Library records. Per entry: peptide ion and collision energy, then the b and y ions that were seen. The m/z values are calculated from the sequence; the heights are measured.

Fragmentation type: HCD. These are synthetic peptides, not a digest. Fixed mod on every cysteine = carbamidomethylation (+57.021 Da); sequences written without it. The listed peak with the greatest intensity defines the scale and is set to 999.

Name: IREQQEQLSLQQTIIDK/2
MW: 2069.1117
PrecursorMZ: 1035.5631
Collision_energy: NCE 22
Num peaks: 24
147.11 68 y1
262.14 312 y2
270.19 85 b2
375.22 444 y3
488.31 150 y4
589.36 129 y5
717.41 169 y6
784.39 157 b6
791.91 217 b13++
845.47 226 y7
848.45 249 b14++
905.00 261 b15++
962.51 999 b16++
1025.54 336 b8
1112.57 159 b9
1158.67 117 y10
1225.65 270 b10
1286.73 100 y11
1353.71 246 b11
1481.77 128 b12
1582.82 113 b13
1695.90 163 b14
1808.99 78 b15
1924.01 107 b16

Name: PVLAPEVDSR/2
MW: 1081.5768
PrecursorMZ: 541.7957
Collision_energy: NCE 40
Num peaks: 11
175.12 999 y1
197.13 959 b2
262.15 755 y2
310.21 299 b3
351.67 131 y6++
476.25 141 y4
702.34 629 y6
773.38 265 y7
886.46 441 y8
908.47 226 b9
985.53 173 y9

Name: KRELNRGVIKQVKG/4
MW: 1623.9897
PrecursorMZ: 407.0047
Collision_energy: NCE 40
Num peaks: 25
187.12 17 y5+++
204.13 867 y2
216.13 19 y4++
285.20 88 b2
285.50 36 b7+++
303.20 286 y3
318.53 19 b8+++
321.19 55 b5++
398.92 54 b10+++
399.24 349 b6++
404.59 37 y11+++
427.75 760 b7++
431.26 168 y4
441.61 161 b11+++
474.63 27 b12+++
477.29 999 b8++
527.33 43 b4
533.83 669 b9++
559.36 141 y5
597.88 713 b10++
606.38 90 y11++
641.37 115 b5
661.90 61 b11++
854.50 19 b7
953.56 22 b8

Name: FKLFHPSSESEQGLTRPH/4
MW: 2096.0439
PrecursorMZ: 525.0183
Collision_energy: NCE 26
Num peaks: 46
156.08 208 y1
205.12 7 y3++
253.13 170 y2
255.64 68 y4++
276.17 276 b2
312.18 120 y5++
337.19 107 b5++
340.70 224 y6++
385.72 13 b6++
389.25 66 b3
404.72 196 y7++
409.23 110 y3
429.24 60 b7++
430.54 37 b11+++
443.21 10 y12+++
469.25 25 y8++
472.75 11 b8++
473.23 64 b12+++
475.56 903 y13+++
492.24 103 b13+++
510.28 999 y4
512.76 72 y9++
529.93 13 b14+++
536.32 26 b4
537.27 151 b9++
563.61 19 b15+++
570.27 95 y15+++
577.28 19 y10++
580.79 336 b10++
607.97 853 y16+++
615.65 76 b16+++
620.80 118 y11++
623.36 215 y5
645.31 529 b11++
648.00 36 b17+++
650.67 166 y17+++
664.32 117 y12++
673.38 419 b5
680.38 782 y6
709.34 95 b12++
712.84 337 y13++
737.85 360 b13++
794.39 10 b14++
808.44 85 y7
1073.54 11 b9
1160.57 9 b10

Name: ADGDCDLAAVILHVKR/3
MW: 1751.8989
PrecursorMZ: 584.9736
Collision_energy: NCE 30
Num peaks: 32
175.12 247 y1
187.07 692 b2
244.09 193 b3
270.17 100 y4++
303.21 136 y2
326.72 116 y5++
359.12 168 b4
383.26 173 y6++
402.28 200 y3
432.79 174 y7++
468.31 420 y8++
503.83 801 y9++
519.15 37 b5
539.34 564 y4
560.37 595 y10++
617.89 781 y11++
634.18 32 b6
652.43 603 y5
697.90 960 y12++
747.26 44 b7
755.41 320 y13++
765.51 630 y6
783.92 999 y14++
818.30 44 b8
841.44 316 y15++
864.58 373 y7
889.34 42 b9
935.61 398 y8
988.40 18 b10
1006.65 351 y9
1119.74 72 y10
1234.76 30 y11

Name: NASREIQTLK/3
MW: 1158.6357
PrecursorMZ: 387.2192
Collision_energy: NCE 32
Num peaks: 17
147.11 999 y1
181.13 10 y3++
186.09 110 b2
260.20 314 y2
301.70 9 y5++
361.24 509 y3
400.21 16 b7++
429.22 13 b4
444.27 120 y7++
487.79 486 y8++
489.30 230 y4
523.30 334 y9++
558.26 42 b5
602.39 39 y5
671.35 67 b6
731.43 28 y6
799.41 13 b7

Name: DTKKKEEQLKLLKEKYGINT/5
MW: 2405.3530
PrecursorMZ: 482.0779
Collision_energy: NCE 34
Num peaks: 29
120.07 999 y1
173.09 26 b3++
201.13 629 b5+++
217.08 441 b2
234.11 77 y2
237.14 16 b4++
301.19 63 b5++
345.18 21 b3
365.71 41 b6++
436.26 22 y11+++
447.93 82 b11+++
485.62 40 b12+++
494.26 109 b8++
528.32 137 b13+++
550.80 186 b9++
571.34 50 b14+++
601.37 88 b5
614.03 54 b15+++
614.85 171 b10++
645.37 19 y16+++
671.39 132 b11++
687.40 156 b17+++
688.07 82 y17+++
725.09 43 b18+++
727.93 81 b12++
730.41 29 b6
856.50 28 b14++
859.45 17 b7
1100.59 25 b9

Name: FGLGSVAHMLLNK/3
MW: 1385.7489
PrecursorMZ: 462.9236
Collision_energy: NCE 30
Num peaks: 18
147.11 196 y1
205.10 299 b2
261.16 260 y2
318.18 35 b3
374.24 87 y3
378.22 69 y6++
413.73 53 y7++
462.23 706 b5
487.32 110 y4
506.78 154 y9++
535.29 766 y10++
591.84 412 y11++
618.36 104 y5
620.35 999 y12++
755.42 191 y6
826.46 166 y7
925.53 42 y8
1069.58 95 y10

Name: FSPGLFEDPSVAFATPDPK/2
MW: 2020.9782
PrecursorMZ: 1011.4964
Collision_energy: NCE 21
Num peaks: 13
235.11 44 b2
244.17 436 y2
456.25 259 y4
502.27 55 b5
557.29 160 y5
628.33 67 y6
775.40 66 y7
846.44 116 y8
893.40 453 b8
1129.59 999 y11
1176.56 50 b11
1247.59 46 b12
1566.75 68 b15

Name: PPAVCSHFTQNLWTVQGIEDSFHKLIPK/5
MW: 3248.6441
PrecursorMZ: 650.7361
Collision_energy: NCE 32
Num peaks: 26
147.11 182 y1
195.11 26 b2
244.17 999 y2
266.15 37 b3
357.25 84 y3
365.22 41 b4
375.17 36 b7++
485.30 33 y8++
499.23 47 b9++
542.81 47 y9++
563.26 235 b10++
598.43 28 y5
607.33 81 y10++
620.28 837 b11++
676.82 473 b12++
692.39 259 y12++
756.41 156 y13++
769.86 35 b13++
785.42 62 y20+++
805.95 73 y14++
820.39 70 b14++
856.47 118 y15++
896.41 61 b8
949.51 56 y16++
997.46 34 b9
1213.66 38 y10

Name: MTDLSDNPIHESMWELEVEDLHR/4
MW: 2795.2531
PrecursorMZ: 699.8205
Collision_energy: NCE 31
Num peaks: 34
175.12 379 y1
233.10 330 b2
270.65 61 y4++
312.18 183 y2
335.17 64 y5++
348.12 342 b3
384.70 158 y6++
425.26 302 y3
449.22 98 y7++
505.77 174 y8++
540.29 398 y4
570.29 97 y9++
669.33 851 y5
670.79 55 b12++
712.01 48 y17+++
768.40 999 y6
777.31 55 b7
779.36 111 y19+++
817.05 44 y20+++
829.35 60 b14++
836.89 70 y13++
893.87 56 b15++
897.44 978 y7
905.41 237 y14++
1010.53 690 y8
1124.50 110 b10
1125.02 52 y18++
1139.57 303 y9
1168.53 64 y19++
1325.65 72 y10
1340.58 150 b12
1456.69 46 y11
1471.62 48 b13
1543.72 64 y12

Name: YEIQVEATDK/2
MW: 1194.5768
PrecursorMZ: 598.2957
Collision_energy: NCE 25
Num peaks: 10
147.11 29 y1
293.11 999 b2
395.70 10 y7++
406.20 453 b3
452.24 84 y8++
516.76 12 y9++
563.27 14 y5
790.39 410 y7
903.48 563 y8
1032.52 57 y9

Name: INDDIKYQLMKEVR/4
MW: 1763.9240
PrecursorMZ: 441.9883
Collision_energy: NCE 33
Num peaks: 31
175.12 255 y1
228.13 107 b2
266.17 96 y4++
274.19 670 y2
331.69 77 y5++
343.16 49 b3
388.23 90 y6++
398.89 63 y9+++
403.23 404 y3
431.72 10 b7++
436.59 211 y10+++
452.26 125 y7++
458.19 98 b4
474.93 123 y11+++
495.75 10 b8++
513.27 272 y12+++
531.32 703 y4
533.79 870 y8++
551.29 227 y13+++
597.84 999 y9++
654.38 325 y10++
662.37 633 y5
681.86 10 b11++
711.89 285 y11++
769.41 193 y12++
775.45 476 y6
862.43 9 b7
903.51 274 y7
990.49 23 b8
1066.57 284 y8
1194.67 35 y9